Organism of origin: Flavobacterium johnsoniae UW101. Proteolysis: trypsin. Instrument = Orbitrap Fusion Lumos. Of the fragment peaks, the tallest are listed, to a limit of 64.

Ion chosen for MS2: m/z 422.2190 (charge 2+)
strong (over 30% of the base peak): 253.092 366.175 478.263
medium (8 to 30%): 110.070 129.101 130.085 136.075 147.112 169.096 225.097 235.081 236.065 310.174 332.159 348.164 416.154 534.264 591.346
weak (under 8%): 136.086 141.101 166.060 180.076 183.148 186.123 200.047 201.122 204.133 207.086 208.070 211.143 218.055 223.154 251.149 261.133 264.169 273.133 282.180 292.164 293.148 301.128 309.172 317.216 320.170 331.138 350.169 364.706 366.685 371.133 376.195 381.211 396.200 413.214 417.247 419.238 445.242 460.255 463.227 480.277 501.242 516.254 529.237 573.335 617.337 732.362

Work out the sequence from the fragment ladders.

The precursor ion (m/z 422.2190, charge 2+) has a neutral mass of 842.423 Da.

Here is the y series, read from the C-terminus and starting from water plus a proton (19.018):
y1 147.112: +128.094 = K
y2 310.174: +163.062 = Y
y3 381.211: +71.037 = A
y4 478.263: +97.052 = P
y5 591.346: +113.083 = L/I
From the final y ion to the full peptide (MH+): 252.08 = possibly D + H

Here is the b series, read from the N-terminus and starting from a proton (1.007):
b2 253.092: +252.085 = possibly D + H
b3 366.175: +113.083 = L/I
b4 463.227: +97.052 = P
b5 534.264: +71.037 = A
The whole peptide (MH+ - H2O) lies 291.16 above the last b ion, matching possibly K + Y

From these steps alone: [gap 252.085]LPAYK. Mass does not tell L from I, so L stands for either.

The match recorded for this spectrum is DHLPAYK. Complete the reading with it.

252.085: DH, 252.086 by calculation
Calculated mass 842.429 Da; observed 842.423 Da.

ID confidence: firm
Explained peaks:
- y_1, 147.112
- y_2, 310.174
- y_3, 381.211
- y_4, 478.263
- y_5, 591.346
- y_6++, 364.706
- b_2, 253.092
- b_3, 366.175
- b_4, 463.227
- b_5, 534.264
- y_1-H2O, 129.101
- y_1-NH3, 130.085
- y_2-H2O, 292.164
- y_2-NH3, 293.148
- y_4-H2O, 460.255
- b_2-H2O, 235.081
- b_3-H2O, 348.164
- b_5-H2O, 516.254
- a_2, 225.097
- precursor-H2O++, 413.214
- PA-CO internal, 141.101
- PA internal, 169.096
- LP-CO internal, 183.148
- LP internal, 211.143
- HL-CO internal, 223.154
- HL internal, 251.149
- LPA internal, 282.180
- PAY internal, 332.159
- HLPA internal, 419.238
- LPAY internal, 445.242
- immonium H, 110.070
- immonium Y, 136.075